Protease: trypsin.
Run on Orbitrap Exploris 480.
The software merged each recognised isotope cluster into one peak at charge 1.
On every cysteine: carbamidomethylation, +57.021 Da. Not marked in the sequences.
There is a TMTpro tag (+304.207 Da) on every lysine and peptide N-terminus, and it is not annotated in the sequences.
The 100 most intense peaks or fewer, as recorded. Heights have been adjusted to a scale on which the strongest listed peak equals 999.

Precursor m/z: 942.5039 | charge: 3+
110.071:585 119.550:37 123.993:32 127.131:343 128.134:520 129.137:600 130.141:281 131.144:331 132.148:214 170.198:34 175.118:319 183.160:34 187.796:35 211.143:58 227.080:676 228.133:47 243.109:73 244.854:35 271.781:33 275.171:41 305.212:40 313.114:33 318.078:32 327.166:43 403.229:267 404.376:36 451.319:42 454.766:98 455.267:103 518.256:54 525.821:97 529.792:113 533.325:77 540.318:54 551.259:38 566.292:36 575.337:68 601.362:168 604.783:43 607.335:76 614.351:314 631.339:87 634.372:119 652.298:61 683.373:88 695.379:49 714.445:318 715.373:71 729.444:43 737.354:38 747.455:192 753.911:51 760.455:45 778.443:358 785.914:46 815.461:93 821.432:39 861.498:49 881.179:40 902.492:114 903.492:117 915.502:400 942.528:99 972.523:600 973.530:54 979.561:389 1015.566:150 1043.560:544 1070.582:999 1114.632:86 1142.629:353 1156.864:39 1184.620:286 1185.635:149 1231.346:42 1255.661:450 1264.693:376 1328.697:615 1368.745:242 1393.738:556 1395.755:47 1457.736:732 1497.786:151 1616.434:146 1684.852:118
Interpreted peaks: y1 (175.118) | y3 (403.229) | y4 (518.256) | y5 (631.339) | y7 (815.461) | y8 (902.492) | y10 (1070.582) | y11 (1184.620) | y12 (1255.661) | y13 (1368.745) | y14 (1497.786) | b3 (566.292) | b5 (778.443) | b6 (915.502) | b7 (972.523) | b8 (1043.560) | b9 (1142.629) | b10++ (607.335) | b11 (1328.697) | b12 (1457.736) | b13++ (785.914) | b14++ (821.432) | b4-CH4SO (601.362) | b5-CH4SO (714.445) | b8-CH4SO (979.561) | b11-CH4SO (1264.693) | b12-CH4SO (1393.738) | a8 (1015.566) | a9 (1114.632) | internal-GAV (228.133) | internal-PASA (327.166) | immonium H (110.071) | cleaved tag (305.212) | reporter ion (127.131) | reporter ion (128.134) | reporter ion (129.137) | reporter ion (130.141) | reporter ion (131.144) | reporter ion (132.148) | y8 13C (903.492) | b7 13C (973.530)
Putative peptide: GM[+15.9949]GVIHGAVADELANPASAILDIDR (prob. 90%)
Modifications: oxidation on M2
Calculated monoisotopic mass: 2824.4714 Da
Mass error: +6.5 ppm
Bond coverage: 18 of 24
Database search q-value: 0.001
Observed mass: 2824.490 Da